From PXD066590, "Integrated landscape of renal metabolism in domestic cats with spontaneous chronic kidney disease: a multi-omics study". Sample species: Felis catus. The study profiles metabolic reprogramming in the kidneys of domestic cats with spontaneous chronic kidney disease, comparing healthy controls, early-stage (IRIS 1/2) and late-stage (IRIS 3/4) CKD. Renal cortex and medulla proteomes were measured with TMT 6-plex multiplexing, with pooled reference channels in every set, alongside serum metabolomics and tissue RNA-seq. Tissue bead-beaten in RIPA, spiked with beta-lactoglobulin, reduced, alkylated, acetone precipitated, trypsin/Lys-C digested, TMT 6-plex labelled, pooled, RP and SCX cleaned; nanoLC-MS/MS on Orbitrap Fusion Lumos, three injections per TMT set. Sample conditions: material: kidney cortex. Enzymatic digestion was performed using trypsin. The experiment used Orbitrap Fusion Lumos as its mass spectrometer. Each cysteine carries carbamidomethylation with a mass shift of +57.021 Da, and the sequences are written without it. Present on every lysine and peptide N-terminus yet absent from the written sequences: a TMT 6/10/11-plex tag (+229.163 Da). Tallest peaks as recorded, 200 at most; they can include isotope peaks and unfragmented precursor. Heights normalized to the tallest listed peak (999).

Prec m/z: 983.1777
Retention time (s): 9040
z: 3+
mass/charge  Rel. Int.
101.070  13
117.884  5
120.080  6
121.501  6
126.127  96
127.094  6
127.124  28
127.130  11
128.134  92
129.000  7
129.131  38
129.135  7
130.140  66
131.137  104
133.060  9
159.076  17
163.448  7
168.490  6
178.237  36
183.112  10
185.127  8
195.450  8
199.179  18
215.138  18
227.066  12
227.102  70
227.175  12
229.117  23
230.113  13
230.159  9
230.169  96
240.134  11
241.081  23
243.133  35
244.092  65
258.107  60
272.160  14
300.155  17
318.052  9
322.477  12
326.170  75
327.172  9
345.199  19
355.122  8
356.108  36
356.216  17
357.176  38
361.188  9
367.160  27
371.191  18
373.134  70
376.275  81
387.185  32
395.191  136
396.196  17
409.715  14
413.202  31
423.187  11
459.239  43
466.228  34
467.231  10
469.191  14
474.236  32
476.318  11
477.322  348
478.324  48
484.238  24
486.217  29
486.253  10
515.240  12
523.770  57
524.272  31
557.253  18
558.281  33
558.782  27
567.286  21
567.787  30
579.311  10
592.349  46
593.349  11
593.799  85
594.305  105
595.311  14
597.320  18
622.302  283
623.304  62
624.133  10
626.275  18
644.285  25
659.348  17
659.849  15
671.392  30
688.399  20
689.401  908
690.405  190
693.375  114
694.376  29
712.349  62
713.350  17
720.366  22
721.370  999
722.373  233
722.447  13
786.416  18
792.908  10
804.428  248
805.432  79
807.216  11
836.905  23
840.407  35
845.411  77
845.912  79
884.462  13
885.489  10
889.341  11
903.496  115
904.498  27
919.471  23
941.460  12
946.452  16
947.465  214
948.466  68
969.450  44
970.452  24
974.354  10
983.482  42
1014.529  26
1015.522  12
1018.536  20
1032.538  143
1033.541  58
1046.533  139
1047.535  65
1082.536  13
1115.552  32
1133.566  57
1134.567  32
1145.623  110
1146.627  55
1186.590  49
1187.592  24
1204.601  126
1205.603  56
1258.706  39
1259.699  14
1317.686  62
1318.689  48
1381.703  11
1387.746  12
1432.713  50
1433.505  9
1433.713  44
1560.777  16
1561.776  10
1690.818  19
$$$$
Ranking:
1. DNYVPEVSALDQEIIEVDPDTK (confidence 99%)
Mods: only the fixed ones | Calculated monoisotopic mass: 2946.5116 Da | Precursor error: -0.1 ppm
Ions assigned:
  101.070 Q immonium
  126.127 reporter
  127.124 reporter
  127.130 reporter
  128.134 reporter
  129.131 reporter
  129.135 reporter
  130.140 reporter
  131.137 reporter
  159.076 int SA
  185.127 int AL
  199.179 int II-CO
  215.138 int EI-CO
  227.102 int PE
  227.175 int II
  229.117 int EV
  230.113 int QE-CO
  230.159 y2-H2O^2
  230.169 cleaved tag
  243.133 int EI
  244.092 int DQ
  258.107 int QE
  272.160 int SAL
  300.155 int ALD
  326.170 int VPE
  327.172 int VPE iso1
  345.199 b1
  355.122 int DQE-H2O
  356.216 int EII
  357.176 int LDQ
  371.191 int QEI
  373.134 int DQE
  376.275 y1
  387.185 int EVSA
  413.202 int PEVS
  459.239 b2
  474.236 int NYVP
  477.322 y2
  478.324 y2 iso1
  484.238 int PEVSA
  486.217 int LDQE
  592.349 y3
  593.349 y3 iso1
  594.305 a3
  595.311 a3 iso1
  597.320 int PEVSAL
  622.302 b3
  623.304 b3 iso1
  671.392 y4-H2O
  689.401 y4
  690.405 y4 iso1
  693.375 a4
  694.376 a4 iso1
  721.370 b4
  722.373 b4 iso1
  786.416 y5-H2O
  804.428 y5
  805.432 y5 iso1
  885.489 y6-H2O
  903.496 y6
  904.498 y6 iso1
  919.471 a6
  947.465 b6
  948.466 b6 iso1
  1014.529 y7-H2O
  1018.536 a7
  1032.538 y7
  1033.541 y7 iso1
  1046.533 b7
  1047.535 b7 iso1
  1115.552 b8-H2O
  1133.566 b8
  1134.567 b8 iso1
  1145.623 y8
  1146.627 y8 iso1
  1186.590 b9-H2O
  1187.592 b9-H2O iso1
  1204.601 b9
  1205.603 b9 iso1
  1258.706 y9
  1259.699 y9 iso1
  1317.686 b10
  1318.689 b10 iso1
  1387.746 y10
  1432.713 b11
  1433.713 b11 iso1
  1560.777 b12
  1561.776 b12 iso1